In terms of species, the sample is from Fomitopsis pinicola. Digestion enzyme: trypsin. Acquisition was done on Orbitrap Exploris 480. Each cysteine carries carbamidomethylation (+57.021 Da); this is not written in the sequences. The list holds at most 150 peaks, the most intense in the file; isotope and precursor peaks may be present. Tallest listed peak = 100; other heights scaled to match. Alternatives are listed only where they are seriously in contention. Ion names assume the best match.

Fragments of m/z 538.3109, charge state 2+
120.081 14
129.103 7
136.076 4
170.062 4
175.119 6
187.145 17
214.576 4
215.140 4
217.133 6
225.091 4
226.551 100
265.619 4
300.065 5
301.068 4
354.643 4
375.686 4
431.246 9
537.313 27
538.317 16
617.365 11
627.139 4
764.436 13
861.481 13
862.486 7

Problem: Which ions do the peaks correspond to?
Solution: 187.15 a2; 120.08 F immonium; 764.44 y6; 861.48 y7; 617.37 y5; 431.25 y7(2+); 862.49 y7 13C; 175.12 y1; 215.14 b2

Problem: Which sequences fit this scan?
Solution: TLPFDLTLR [secure]

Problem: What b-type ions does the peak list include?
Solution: b2.

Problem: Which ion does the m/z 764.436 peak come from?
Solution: The ion observed at m/z 764.436 is y6. It represents the last 6 residues (FDLTLR), charge 1+.